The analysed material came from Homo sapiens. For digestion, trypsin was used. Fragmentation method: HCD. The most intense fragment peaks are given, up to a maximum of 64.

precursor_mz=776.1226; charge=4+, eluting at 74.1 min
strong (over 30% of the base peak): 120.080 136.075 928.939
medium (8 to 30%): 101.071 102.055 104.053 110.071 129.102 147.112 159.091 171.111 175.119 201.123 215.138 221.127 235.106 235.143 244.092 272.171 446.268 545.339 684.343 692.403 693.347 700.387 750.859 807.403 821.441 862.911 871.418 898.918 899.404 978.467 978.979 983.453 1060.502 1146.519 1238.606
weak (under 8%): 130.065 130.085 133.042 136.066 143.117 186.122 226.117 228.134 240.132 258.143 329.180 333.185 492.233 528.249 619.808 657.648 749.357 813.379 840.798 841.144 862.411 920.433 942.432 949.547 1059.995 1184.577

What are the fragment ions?
| m/z | ion |
|---|---|
| 175.119 | y1 +R |
| 446.268 | y4 +SAL |
| 545.339 | y5 +V |
| 692.403 | y6 +F |
| 821.441 | y7 +E |
| 949.547 | y8 +K |
| 1238.606 | y10 +C[Carbamidomethyl]E |
| 619.808 | y10++ |
| 693.347 | y11++ +F |
| 750.859 | y12++ +D |
| 807.403 | y13++ +L |
| 871.418 | y14++ +Q |
| 928.939 | y15++ +D |
| 978.467 | y16++ +V |
| 1059.995 | y17++ +Y |
| 749.357 | b6 |
| 983.453 | b8 +YA |
| 492.233 | b8++ |
| 1146.519 | b9 +Y |
| 684.343 | y11-H2O++ |
| 862.411 | y14-H2O++ |
| 862.911 | y14-NH3++ |
| 920.433 | y15-NH3++ |
| 235.106 | int(YA) |
| 240.132 | int(KE-H2O) |
| 244.092 | int(DQ) |
| 258.143 | int(KE) |
| 101.071 | Imm-Q |
| 102.055 | Imm-E |
| 104.053 | Imm-M |
| 120.080 | Imm-F |
| 133.042 | Imm-C(cam) |
| 136.075 | Imm-Y |
| 1060.502 | y17++ iso1 |

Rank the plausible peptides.
FNKEVMYAYVDQLDFC[Carbamidomethyl]EKEFVSALR
Assignment confidence: 99%